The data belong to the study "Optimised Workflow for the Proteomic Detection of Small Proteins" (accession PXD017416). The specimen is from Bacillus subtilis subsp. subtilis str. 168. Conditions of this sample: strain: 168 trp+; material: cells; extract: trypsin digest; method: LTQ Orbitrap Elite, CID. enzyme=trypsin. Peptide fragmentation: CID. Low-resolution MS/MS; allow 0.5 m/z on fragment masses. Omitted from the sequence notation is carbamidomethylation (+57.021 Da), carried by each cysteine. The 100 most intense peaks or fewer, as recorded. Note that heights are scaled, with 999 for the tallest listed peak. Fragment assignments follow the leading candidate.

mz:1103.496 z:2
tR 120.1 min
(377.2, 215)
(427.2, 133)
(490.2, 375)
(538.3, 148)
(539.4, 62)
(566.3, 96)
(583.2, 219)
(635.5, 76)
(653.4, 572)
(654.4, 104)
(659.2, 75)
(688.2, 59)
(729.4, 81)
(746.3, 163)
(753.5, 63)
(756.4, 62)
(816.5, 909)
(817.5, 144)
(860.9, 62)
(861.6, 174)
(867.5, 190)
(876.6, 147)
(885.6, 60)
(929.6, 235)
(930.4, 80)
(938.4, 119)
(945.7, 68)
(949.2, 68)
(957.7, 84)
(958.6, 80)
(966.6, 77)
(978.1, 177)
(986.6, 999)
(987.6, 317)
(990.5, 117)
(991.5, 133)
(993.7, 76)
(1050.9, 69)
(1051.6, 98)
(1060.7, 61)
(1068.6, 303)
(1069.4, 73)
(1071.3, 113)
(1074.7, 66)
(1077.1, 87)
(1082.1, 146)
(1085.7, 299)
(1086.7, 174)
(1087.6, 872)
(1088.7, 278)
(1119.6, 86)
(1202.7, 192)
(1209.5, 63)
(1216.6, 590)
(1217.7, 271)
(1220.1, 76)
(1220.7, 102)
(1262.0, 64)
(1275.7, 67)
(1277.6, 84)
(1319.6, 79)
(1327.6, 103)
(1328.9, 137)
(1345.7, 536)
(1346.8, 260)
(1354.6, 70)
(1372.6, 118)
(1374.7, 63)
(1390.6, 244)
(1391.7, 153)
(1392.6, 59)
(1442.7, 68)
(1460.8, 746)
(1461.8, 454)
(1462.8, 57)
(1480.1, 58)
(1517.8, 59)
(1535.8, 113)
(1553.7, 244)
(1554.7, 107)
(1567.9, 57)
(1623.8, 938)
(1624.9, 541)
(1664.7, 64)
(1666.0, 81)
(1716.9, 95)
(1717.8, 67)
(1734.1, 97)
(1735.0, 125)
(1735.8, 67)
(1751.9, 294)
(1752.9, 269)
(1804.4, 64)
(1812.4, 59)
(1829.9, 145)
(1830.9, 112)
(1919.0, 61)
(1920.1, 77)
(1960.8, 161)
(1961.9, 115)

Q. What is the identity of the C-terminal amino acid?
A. Arginine (R).

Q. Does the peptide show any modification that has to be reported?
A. No.

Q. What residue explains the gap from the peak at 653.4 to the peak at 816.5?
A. The distance between the peaks is 163.1, which fits the residue mass of tyrosine (Y), 163.1.

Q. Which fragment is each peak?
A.
377.2 y3 +MAR
490.2 y4 +L
653.4 y5 +Y
816.5 y6 +Y
929.6 y7 +L
1087.6 y9 +TG
1216.6 y10 +E
1345.7 y11 +E
1460.8 y12 +D
1623.8 y13 +Y
1751.9 y14 +Q
876.6 y14++
583.2 b5
746.3 b6 +Y
990.5 b8 +DE
1119.6 b9 +E
1277.6 b11 +TG
1390.6 b12 +L
1553.7 b13 +Y
1829.9 b15 +YL
1960.8 b16 +M
635.5 y5-H2O
1327.6 y11-H2O
1442.7 y12-H2O
867.5 y14-H2O++
566.3 b5-NH3
729.4 b6-NH3
1372.6 b12-H2O
427.2 a4
986.6 y8 or y16++
654.4 y5 13C
817.5 y6 13C
1088.7 y9 13C
1217.7 y10 13C
1346.8 y11 13C
1391.7 b12 13C
1461.8 y12 13C
1554.7 b13 13C
1624.9 y13 13C
1752.9 y14 13C
1830.9 b15 13C
1961.9 b16 13C

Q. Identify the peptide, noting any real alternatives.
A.
- YAGYQYDEETGLYYLMAR, almost certain

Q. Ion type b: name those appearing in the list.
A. b5, b6, b8, b9, b11, b12, b13, b15 and b16.

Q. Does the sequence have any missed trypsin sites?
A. The peptide contains none.

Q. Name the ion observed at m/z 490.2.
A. That peak, m/z 490.2, is y4: the last 4 residues (LMAR), charge 1+.